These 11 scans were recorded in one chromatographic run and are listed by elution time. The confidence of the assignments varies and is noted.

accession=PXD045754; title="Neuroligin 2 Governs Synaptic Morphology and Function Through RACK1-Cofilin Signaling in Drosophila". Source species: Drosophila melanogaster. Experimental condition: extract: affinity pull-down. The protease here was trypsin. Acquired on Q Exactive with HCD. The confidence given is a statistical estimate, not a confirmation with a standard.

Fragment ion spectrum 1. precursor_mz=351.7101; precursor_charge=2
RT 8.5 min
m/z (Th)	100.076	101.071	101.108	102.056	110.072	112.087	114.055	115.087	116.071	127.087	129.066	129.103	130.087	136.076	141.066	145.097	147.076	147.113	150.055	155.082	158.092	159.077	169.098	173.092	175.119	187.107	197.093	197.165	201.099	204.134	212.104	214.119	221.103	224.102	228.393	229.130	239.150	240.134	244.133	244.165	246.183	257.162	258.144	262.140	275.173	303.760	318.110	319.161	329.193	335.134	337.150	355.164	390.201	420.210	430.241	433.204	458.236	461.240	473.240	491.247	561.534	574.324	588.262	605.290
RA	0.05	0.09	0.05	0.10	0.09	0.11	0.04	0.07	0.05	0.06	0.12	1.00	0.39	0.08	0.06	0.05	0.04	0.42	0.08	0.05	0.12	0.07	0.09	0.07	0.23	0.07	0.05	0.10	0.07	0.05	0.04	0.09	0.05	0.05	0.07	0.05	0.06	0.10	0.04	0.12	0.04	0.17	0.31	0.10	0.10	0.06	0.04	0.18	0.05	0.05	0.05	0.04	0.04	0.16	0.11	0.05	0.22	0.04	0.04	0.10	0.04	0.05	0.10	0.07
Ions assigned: 101.108 a1, 129.103 y1-H2O, 130.087 y1-NH3, 147.113 y1, 244.133 y2-H2O, 262.140 y2, 319.161 y3, 390.201 y4, 461.240 y5, 574.324 y6
Peptide call: KIAAGDK
Estimated probability: 99%
Order taken from the database: none

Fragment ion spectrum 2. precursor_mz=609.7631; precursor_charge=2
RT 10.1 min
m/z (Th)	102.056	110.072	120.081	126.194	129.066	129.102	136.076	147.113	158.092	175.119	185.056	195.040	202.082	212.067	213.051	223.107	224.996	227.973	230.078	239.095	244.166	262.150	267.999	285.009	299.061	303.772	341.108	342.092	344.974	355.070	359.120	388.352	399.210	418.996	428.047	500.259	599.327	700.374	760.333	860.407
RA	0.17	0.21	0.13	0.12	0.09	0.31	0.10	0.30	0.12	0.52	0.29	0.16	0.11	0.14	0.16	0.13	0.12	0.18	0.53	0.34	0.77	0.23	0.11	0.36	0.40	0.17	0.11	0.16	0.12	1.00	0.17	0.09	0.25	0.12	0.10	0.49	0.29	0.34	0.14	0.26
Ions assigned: 102.056 immonium E, 110.072 immonium H, 158.092 y1-NH3, 175.119 y1, 202.082 a2, 212.067 b2-H2O, 213.051 b2-NH3, 230.078 b2, 262.150 y2, 341.108 b3-H2O, 342.092 b3-NH3, 359.120 b3, 399.210 y3, 500.259 y4, 599.327 y5, 700.374 y6, 860.407 y7
Peptide call: DNEC[Carbamidomethyl]TVTHSR
Estimated probability: 99%
Order taken from the database: D1-N2

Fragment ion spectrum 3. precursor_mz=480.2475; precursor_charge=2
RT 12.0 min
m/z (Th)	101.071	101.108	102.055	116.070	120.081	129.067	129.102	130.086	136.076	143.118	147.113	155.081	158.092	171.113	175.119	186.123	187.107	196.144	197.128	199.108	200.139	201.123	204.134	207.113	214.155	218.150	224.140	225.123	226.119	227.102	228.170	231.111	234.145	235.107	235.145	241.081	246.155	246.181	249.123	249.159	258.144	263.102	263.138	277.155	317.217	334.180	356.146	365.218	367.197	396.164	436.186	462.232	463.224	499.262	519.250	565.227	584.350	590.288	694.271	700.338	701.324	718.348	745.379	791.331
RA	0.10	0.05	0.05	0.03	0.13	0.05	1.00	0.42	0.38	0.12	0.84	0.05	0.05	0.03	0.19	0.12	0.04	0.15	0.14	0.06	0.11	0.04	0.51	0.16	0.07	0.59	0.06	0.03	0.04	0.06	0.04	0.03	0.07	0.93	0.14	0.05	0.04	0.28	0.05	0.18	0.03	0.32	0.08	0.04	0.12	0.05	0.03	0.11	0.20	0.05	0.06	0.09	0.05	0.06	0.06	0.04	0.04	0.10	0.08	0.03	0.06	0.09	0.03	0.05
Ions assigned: 101.071 a1, 102.055 immonium E, 158.092 y1-NH3, 175.119 y1, 214.155 a2, 224.140 b2-H2O, 225.123 b2-NH3, 519.250 y4, 590.288 y5, 700.338 y6-H2O, 701.324 y6-NH3, 718.348 y6
Peptide call: QLQATNER
Estimated probability: 90%
Order taken from the database: Q1-L2, T5-E7

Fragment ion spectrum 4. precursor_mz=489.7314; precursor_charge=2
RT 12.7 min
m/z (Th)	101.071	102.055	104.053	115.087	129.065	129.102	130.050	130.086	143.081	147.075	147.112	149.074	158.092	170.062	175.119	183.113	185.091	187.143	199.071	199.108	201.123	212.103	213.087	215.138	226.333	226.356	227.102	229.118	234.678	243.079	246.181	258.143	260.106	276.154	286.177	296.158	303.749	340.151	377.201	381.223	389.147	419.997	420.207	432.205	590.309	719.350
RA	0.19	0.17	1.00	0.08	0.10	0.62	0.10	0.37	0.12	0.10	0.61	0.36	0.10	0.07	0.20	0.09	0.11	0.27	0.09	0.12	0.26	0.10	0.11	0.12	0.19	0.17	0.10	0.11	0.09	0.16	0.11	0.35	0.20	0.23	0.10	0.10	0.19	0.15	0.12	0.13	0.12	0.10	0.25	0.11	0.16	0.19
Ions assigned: 101.071 immonium Q, 102.055 immonium E, 104.053 immonium M, 129.065 internal-AG, 129.102 y1-H2O, 130.086 y1-NH3, 147.112 y1, 201.123 internal-EV-CO, 229.118 internal-EV, 243.079 b2-NH3, 258.143 y2-H2O, 260.106 b2, 276.154 y2, 389.147 b3, 420.207 y4, 590.309 y6, 719.350 y7
Peptide call: MQEVAGSEK
Estimated probability: 98%
Order taken from the database: M1-Q2, V4-A5, G6-S7

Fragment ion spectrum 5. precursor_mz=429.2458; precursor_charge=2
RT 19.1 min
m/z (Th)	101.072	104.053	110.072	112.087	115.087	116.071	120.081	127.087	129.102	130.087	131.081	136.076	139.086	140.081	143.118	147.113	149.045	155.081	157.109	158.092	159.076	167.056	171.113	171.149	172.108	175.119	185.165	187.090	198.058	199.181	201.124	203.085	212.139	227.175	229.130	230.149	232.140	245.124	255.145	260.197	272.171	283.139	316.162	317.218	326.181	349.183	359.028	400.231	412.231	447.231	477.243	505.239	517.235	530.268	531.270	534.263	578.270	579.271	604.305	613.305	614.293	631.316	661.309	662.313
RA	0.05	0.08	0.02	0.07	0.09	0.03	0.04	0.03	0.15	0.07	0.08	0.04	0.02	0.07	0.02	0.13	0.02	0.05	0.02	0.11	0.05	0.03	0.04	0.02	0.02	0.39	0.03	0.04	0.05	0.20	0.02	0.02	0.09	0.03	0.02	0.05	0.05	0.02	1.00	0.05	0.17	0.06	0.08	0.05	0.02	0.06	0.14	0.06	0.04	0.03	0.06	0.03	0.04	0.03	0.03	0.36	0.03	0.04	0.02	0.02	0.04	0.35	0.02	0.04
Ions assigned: 101.072 immonium Q, 112.087 immonium R-NH3, 157.109 y1-H2O, 158.092 y1-NH3, 175.119 y1, 199.181 a2, 227.175 b2, 245.124 y2-NH3, 283.139 internal-PGQ, 316.162 y6 2+, 349.183 y3, 477.243 y4, 517.235 y5-NH3, 534.263 y5, 613.305 y6-H2O, 614.293 y6-NH3, 631.316 y6
Peptide call: ILPGQSSR
Estimated probability: 99%
Order taken from the database: none

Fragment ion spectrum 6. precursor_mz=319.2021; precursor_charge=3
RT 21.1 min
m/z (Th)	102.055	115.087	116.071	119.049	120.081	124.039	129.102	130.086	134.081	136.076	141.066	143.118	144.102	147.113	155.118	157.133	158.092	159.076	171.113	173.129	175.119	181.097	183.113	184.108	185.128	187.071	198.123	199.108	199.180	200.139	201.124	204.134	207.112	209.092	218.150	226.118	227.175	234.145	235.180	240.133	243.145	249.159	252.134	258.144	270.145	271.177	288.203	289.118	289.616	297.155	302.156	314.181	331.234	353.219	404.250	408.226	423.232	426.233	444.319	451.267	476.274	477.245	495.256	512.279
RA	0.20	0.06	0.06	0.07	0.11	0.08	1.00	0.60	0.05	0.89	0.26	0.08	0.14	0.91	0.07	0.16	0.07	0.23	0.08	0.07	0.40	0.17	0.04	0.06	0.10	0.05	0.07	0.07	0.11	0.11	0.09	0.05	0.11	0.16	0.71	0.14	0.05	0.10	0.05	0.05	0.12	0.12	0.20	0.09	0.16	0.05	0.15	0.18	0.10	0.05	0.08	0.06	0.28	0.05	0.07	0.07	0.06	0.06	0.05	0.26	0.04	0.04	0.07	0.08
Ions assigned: 129.102 y1-H2O, 130.086 y1-NH3, 147.113 y1, 200.139 y2-H2O, 201.124 y2-NH3, 218.150 y2, 226.118 b2-NH3, 243.145 b2, 252.134 internal-PTA-H2O, 270.145 internal-PTA, 331.234 y3, 423.232 b4-H2O, 444.319 y4, 495.256 b5-NH3, 512.279 b5
Peptide call: NKPTAIIAK
Estimated probability: 99%
Order taken from the database: N1-K2, P3-A5

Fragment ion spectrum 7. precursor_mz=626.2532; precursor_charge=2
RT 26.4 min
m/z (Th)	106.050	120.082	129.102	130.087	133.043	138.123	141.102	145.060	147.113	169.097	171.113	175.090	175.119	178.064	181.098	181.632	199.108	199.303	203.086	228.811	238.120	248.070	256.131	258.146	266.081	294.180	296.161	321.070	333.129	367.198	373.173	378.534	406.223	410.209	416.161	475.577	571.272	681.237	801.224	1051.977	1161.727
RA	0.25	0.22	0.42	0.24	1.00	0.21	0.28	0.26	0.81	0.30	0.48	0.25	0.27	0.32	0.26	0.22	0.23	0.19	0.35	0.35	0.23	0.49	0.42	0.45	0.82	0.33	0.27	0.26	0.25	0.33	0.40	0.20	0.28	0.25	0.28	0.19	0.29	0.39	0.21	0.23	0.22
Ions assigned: 106.050 y1, 133.043 immonium C(cam), 145.060 b2, 238.120 internal-PAS-H2O, 248.070 y2-H2O, 256.131 internal-PAS, 258.146 b3, 266.081 y2, 296.161 internal-PTP, 367.198 internal-PTPA, 373.173 b4, 416.161 internal-PASC[Carbamidomethyl], 571.272 b6, 681.237 y6
Peptide call: SGLDPTPASC[Carbamidomethyl]C[Carbamidomethyl]S
Estimated probability: 99%
Order taken from the database: S1-G2, P5-T6, P7-C10

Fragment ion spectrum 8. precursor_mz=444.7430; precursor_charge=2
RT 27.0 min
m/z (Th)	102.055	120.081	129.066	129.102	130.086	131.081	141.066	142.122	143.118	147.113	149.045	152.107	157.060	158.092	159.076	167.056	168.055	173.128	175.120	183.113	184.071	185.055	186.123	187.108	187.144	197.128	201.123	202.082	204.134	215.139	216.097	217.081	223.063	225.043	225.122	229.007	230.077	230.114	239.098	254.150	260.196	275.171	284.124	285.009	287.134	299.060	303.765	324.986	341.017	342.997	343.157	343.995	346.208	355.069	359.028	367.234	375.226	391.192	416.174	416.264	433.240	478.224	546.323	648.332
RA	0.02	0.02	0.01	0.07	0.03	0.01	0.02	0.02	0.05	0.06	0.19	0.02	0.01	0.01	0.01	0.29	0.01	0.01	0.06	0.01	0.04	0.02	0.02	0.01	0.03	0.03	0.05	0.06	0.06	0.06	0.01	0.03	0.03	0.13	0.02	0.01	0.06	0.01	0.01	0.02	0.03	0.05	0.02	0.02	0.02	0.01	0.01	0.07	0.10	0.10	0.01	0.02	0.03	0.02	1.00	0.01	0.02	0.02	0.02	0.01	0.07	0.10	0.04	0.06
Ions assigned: 129.102 y1-H2O, 130.086 y1-NH3, 147.113 y1, 186.123 y2-H2O, 187.108 y2-NH3, 202.082 a2, 204.134 y2, 230.077 b2, 275.171 y3, 343.157 b3, 346.208 y4, 433.240 y5, 546.323 y6
Peptide call: NDIISAAGK
Estimated probability: 90%
Order taken from the database: N1-D2

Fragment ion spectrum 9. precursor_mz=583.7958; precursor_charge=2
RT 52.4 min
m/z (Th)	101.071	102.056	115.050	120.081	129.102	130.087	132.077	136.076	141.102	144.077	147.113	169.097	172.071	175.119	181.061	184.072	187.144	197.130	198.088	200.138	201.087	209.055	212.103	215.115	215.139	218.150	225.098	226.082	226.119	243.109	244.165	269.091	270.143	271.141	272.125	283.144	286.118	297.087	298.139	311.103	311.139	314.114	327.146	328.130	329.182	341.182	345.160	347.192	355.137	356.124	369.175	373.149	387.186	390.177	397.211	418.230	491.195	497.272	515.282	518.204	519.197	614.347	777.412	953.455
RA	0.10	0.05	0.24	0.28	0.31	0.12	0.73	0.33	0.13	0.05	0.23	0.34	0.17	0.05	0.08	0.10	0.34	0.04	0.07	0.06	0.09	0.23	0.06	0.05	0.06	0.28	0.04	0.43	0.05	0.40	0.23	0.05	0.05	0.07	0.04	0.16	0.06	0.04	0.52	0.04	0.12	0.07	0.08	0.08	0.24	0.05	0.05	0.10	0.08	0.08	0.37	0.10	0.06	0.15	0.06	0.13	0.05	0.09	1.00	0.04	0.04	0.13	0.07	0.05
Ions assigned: 101.071 immonium Q, 102.056 immonium E, 120.081 immonium F, 129.102 y1-H2O, 130.087 y1-NH3, 136.076 immonium Y, 141.102 internal-PA-CO, 147.113 y1, 169.097 internal-PA, 197.130 internal-VP, 200.138 y2-H2O, 201.087 internal-AE, 215.115 a2, 218.150 y2, 225.098 b2-H2O, 226.082 b2-NH3, 243.109 b2, 272.125 internal-AEA, 283.144 internal-FY-CO, 298.139 internal-PAE, 311.139 internal-FY, 329.182 y3-H2O, 347.192 y3, 369.175 internal-PAEA, 373.149 b3-NH3, 390.177 b3, 397.211 internal-VPAE, 418.230 y4, 497.272 y5-H2O, 515.282 y5, 614.347 y6, 777.412 y7
Peptide call: NQFYVPAEAK
Estimated probability: 99%
Order taken from the database: N1-Q2

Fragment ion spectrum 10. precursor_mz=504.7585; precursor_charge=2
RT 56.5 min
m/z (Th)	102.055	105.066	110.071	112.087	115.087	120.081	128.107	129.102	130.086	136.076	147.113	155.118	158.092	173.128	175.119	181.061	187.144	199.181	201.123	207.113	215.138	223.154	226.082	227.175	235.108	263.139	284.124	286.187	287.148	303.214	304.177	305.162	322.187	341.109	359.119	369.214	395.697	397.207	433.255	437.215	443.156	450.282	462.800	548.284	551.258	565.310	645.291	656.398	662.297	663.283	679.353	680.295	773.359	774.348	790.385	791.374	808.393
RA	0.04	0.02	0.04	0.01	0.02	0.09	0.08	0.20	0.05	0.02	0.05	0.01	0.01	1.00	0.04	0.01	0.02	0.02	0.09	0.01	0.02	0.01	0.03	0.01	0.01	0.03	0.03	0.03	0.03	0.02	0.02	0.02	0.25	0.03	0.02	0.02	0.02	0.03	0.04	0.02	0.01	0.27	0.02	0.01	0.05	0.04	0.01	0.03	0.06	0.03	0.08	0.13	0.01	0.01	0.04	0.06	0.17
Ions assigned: nothing assigned
Peptide call: no peptide assigned

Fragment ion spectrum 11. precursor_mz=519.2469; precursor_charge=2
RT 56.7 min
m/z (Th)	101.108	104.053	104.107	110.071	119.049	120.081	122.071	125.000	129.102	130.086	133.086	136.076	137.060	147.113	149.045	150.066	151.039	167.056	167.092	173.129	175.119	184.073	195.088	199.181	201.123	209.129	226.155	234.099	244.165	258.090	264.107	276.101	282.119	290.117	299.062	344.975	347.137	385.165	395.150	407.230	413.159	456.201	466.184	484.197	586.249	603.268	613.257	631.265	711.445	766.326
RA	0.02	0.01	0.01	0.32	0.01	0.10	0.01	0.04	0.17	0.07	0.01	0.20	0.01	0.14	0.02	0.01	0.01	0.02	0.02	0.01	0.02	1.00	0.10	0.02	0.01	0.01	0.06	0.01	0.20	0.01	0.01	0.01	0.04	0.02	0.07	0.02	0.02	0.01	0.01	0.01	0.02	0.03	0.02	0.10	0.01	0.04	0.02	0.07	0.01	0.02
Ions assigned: 101.108 immonium K, 104.053 immonium M, 110.071 immonium H, 120.081 immonium F, 129.102 y1-H2O, 130.086 y1-NH3, 136.076 immonium Y, 147.113 y1, 167.092 a2, 195.088 b2, 226.155 y2-H2O, 244.165 y2, 258.090 internal-GSM-H2O, 264.107 b3-H2O, 276.101 internal-GSM, 282.119 b3, 290.117 internal-SMA, 347.137 internal-GSMA, 385.165 a4, 395.150 b4-H2O, 407.230 y3, 413.159 b4, 456.201 a5, 466.184 b5-H2O, 484.197 b5, 603.268 a6, 613.257 b6-H2O, 631.265 b6
Peptide call: HGSMAFYPK
Estimated probability: 99%
Order taken from the database: H1-G2